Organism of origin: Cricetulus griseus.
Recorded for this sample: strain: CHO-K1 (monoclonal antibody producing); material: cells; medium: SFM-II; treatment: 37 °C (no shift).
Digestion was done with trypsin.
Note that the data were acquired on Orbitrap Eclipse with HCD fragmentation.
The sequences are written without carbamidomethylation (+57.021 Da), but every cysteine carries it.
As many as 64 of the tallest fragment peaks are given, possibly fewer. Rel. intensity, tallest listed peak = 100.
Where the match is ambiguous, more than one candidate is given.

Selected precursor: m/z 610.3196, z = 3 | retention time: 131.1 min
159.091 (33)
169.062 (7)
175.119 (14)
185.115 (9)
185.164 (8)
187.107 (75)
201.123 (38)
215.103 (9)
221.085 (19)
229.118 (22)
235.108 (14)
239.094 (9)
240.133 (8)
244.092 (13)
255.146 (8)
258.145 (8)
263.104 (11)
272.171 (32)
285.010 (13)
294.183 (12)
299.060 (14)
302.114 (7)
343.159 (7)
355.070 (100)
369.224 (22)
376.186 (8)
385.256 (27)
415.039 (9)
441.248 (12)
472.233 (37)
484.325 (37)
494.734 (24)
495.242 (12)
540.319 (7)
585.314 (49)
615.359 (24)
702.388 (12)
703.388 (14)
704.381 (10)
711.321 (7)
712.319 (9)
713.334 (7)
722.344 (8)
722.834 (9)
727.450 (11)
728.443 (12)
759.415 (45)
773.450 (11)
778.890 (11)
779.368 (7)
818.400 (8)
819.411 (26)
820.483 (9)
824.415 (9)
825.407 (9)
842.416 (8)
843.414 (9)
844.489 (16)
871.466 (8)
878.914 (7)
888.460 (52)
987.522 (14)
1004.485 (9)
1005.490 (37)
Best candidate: DLNELGSLVEGSMVIPR (prob. 99%)
Modified residues: none
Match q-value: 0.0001
Observed mass: 1827.937 Da
Interpreted peaks: 175.119 [y1], 201.123 [a2], 229.118 [b2], 240.133 [int LGS-H2O], 255.146 [y2-NH3], 258.145 [int LGS], 272.171 [y2], 343.159 [b3], 385.256 [y3], 484.325 [y4], 585.314 [y11-H2O++], 615.359 [y5], 702.388 [y6], 711.321 [b7-H2O], 712.319 [b7-NH3], 759.415 [y7], 824.415 [b8-H2O], 825.407 [b8-NH3], 842.416 [b8], 888.460 [y8], 987.522 [y9]
Looks chimeric with: DVWDYVFFK (2+), giving 215.103 [b2], 294.183 [y2], 441.248 [y3], 540.319 [y4], 818.400 [y6], 1004.485 [y7]